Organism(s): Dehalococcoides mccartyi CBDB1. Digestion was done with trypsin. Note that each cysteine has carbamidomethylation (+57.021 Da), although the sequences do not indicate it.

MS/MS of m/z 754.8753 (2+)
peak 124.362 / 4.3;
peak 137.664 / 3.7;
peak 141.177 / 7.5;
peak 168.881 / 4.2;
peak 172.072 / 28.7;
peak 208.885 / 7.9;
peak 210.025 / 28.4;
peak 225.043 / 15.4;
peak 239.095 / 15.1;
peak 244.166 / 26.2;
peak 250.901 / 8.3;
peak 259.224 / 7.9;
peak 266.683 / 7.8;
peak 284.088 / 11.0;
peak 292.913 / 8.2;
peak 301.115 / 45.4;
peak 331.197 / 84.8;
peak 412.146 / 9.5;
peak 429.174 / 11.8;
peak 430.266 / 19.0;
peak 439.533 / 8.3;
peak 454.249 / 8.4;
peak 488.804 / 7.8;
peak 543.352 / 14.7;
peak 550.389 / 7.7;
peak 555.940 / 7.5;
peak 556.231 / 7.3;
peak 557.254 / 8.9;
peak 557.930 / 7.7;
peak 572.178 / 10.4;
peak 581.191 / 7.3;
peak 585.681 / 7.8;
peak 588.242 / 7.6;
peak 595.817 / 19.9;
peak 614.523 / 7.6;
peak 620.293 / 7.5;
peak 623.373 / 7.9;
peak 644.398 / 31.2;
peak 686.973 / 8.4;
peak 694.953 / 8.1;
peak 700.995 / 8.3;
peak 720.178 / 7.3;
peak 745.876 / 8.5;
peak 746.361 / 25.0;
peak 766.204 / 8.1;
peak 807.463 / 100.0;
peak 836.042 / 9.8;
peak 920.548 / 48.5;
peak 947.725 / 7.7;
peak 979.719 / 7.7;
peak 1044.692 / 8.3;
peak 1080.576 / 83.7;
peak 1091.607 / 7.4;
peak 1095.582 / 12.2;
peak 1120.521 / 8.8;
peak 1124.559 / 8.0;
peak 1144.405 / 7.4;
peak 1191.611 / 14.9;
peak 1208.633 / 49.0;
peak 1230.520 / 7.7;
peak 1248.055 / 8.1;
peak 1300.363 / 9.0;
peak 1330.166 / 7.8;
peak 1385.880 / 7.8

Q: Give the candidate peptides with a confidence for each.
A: NGEQCIYTLVSPK - 0.99

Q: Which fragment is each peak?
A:
b2	172.072
y2	244.166
b3-NH3	284.088
b3	301.115
y3	331.197
b4-NH3	412.146
b4	429.174
y4	430.266
y5	543.352
b5-NH3	572.178
y10-H2O 2+	595.817
y6	644.398
parent-H2O 2+	745.876
parent-NH3 2+	746.361
y7	807.463
y8	920.548
y9	1080.576
y10-NH3	1191.611
y10	1208.633

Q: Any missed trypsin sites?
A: None.

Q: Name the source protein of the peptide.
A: Transcription elongation factor GreA (greA, A0A916NUV3), residues 111 to 123.

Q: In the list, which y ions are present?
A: y2, y3, y4, y5, y6, y7, y8, y9 and y10.